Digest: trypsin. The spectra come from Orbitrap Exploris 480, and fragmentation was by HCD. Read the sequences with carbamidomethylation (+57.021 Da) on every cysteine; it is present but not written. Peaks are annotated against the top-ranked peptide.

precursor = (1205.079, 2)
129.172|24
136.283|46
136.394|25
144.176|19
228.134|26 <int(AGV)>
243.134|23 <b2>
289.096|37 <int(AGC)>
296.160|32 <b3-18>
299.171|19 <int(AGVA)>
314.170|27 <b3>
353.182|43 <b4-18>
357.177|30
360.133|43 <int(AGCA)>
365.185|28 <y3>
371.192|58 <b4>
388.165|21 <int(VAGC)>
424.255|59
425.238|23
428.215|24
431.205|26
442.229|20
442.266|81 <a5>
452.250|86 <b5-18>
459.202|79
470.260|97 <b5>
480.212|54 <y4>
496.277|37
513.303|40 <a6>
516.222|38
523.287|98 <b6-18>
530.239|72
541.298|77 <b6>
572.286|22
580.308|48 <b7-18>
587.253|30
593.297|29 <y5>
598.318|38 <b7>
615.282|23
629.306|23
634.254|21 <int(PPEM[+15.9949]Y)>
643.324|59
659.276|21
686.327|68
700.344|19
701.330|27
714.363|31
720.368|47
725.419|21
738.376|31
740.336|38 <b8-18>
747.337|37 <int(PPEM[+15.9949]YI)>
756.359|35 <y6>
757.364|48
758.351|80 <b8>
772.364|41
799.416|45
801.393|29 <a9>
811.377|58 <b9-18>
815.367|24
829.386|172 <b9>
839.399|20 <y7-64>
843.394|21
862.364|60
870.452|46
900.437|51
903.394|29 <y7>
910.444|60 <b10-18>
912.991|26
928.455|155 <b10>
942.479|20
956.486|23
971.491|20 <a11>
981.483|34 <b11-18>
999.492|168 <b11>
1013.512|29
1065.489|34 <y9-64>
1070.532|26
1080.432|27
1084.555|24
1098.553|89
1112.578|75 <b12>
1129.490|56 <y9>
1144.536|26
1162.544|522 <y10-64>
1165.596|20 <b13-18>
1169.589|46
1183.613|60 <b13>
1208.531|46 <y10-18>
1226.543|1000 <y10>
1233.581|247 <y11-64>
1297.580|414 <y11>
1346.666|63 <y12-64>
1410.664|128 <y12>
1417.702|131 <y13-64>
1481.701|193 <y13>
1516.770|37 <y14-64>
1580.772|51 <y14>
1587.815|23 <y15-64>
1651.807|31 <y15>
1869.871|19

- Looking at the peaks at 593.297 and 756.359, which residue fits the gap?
  The gap equals 163.062 and corresponds to tyrosine (Y), which has a residue mass of 163.063.

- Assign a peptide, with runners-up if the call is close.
  ELAGVAGCAVAIAPPEM[+15.9949]YIDM[+15.9949]AK [secure]